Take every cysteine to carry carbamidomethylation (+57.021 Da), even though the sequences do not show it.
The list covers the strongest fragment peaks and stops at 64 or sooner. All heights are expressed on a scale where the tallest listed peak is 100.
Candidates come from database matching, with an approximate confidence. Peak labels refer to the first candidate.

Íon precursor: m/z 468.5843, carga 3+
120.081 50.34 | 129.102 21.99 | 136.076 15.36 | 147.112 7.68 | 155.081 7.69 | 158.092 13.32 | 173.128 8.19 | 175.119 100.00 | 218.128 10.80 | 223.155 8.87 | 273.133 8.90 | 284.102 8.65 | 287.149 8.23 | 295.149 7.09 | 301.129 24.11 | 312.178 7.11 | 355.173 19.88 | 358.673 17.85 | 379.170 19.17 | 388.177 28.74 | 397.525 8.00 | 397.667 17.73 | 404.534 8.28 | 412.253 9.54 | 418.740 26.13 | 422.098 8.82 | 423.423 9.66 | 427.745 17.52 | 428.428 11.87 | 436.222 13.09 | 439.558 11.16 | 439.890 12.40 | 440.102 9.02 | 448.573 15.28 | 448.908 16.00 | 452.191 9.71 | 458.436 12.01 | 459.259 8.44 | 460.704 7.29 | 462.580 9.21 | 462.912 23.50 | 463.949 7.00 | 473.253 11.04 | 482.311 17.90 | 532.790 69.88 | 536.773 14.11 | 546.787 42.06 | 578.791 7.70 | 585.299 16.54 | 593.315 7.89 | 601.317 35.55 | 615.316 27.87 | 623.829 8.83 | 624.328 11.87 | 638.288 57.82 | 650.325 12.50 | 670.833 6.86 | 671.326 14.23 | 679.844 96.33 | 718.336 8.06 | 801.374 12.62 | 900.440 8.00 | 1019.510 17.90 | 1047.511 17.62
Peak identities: 175.119: y1 +R | 312.178: y2 +H | 358.673: y5^2 +QEF | 473.253: b7^2 | 546.787: b8^2 +F | 615.316: b9^2 +H | 158.092: y1-NH3 | 295.149: y2-NH3 | 462.580: precursor-H2O^3 | 462.912: precursor-NH3^3 | 120.081: Imm-F
Peptide candidates:
1. KFKHFQEFHR (moderate, 65%)
Observed mass: 1402.731 Da

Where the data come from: Sample from Homo sapiens. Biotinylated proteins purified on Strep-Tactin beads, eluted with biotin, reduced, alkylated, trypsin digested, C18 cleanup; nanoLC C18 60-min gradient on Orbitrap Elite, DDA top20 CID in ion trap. Sample conditions: strain: Flp-In 293 T-REx; material: cells; genotype: BirA*-GR3KR SUMOylation-deficient glucocorticoid receptor (K277,293,703R), tetracycline-inducible; treatment: dexamethasone; time: 6 h; extract: Strep-Tactin biotin pull-down. Proteolytic enzyme: trypsin. Acquired on LTQ Orbitrap Elite with HCD.